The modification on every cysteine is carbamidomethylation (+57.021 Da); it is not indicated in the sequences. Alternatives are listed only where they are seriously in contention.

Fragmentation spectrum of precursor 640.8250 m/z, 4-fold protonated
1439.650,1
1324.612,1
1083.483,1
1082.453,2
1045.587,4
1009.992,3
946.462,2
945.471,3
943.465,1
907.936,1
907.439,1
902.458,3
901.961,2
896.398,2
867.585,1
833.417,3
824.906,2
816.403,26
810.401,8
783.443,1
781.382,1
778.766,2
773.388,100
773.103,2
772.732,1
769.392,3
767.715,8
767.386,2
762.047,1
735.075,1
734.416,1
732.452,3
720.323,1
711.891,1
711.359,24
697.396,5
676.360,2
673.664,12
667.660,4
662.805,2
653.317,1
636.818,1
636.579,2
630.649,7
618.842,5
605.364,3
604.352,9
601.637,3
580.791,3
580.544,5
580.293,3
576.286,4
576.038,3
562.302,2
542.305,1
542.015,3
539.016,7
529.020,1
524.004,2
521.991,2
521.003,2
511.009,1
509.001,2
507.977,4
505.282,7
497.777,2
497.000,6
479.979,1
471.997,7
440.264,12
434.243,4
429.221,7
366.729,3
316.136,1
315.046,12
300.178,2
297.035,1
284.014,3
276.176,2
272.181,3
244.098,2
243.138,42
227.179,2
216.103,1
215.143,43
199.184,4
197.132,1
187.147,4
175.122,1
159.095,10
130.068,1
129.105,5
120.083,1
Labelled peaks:
m/z 833.417: y14²⁺
m/z 901.961: y15²⁺ +H
m/z 601.637: y15³⁺
m/z 945.471: y16²⁺ +S
m/z 630.649: y16³⁺
m/z 1009.992: y17²⁺ +E
m/z 673.664: y17³⁺
m/z 711.359: y18³⁺ +L
m/z 773.388: y19³⁺ +W
m/z 580.293: y19⁴⁺
m/z 816.403: y20³⁺ +E
m/z 243.138: b2 +IE
m/z 429.221: b3 +W
m/z 542.305: b4 +L
m/z 130.068: y2-NH3²⁺
m/z 824.906: y14-NH3²⁺
m/z 215.143: a2
m/z 636.579: prec-NH3⁴⁺
m/z 120.083: imm(F)
m/z 159.095: imm(W)
m/z 580.544: y19⁴⁺ iso1
m/z 580.791: y19⁴⁺ iso2
m/z 902.458: y15²⁺ iso1
Peptide: IEWLESHQ[Deamidated]DADIEDFKAKKKE
Confidence: likely
Not ruled out: IEWLESHQDADIEDFKAKKKE at M+1 [long shot]
A deamidated peptide is hard to tell from a heavier isotope of the unmodified one.
Neutral mass: 2559.271 Da

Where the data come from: The sample material stems from Homo sapiens. Which fragmentation method? HCD.